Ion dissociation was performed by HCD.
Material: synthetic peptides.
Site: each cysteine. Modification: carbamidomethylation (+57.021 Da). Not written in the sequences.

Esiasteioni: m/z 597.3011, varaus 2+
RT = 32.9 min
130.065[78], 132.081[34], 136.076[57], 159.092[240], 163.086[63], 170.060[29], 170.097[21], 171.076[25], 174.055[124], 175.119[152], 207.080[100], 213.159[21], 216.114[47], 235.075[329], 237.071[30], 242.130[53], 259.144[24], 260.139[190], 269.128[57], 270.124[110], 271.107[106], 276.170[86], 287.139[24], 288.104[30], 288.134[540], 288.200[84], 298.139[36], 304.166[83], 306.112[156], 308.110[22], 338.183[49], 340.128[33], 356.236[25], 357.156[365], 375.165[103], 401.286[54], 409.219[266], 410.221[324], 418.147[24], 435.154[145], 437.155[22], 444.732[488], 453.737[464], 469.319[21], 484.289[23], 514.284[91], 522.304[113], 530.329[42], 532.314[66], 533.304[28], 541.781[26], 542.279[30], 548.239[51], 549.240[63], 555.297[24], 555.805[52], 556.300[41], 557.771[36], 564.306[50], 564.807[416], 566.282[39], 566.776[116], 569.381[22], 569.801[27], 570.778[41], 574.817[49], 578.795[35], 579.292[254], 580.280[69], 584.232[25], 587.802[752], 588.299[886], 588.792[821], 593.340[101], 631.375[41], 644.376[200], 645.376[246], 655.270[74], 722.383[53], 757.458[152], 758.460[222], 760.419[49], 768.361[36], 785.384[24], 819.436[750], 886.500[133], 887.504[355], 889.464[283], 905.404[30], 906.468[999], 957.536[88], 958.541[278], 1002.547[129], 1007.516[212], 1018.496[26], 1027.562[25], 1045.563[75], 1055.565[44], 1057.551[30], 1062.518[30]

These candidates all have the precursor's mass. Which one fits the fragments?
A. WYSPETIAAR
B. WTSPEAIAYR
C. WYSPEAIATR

Chosen: B (WTSPEAIAYR).

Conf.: high
Fragment matches:
906.468: y8
588.299: precursor-18(2+)
588.792: precursor-17(2+)
819.436: y7
288.134: b2
444.732: y8-18(2+)
453.737: y8(2+)
357.156: b3-18
410.221: y7(2+)
409.219: y3
159.092: W immonium
1007.516: y9
260.139: a2
175.119: y1
522.304: y4
270.124: b2-18
375.165: b3
593.340: y5
136.076: Y immonium
722.383: y6
338.183: y2
298.139: internal-PEA
785.384: b7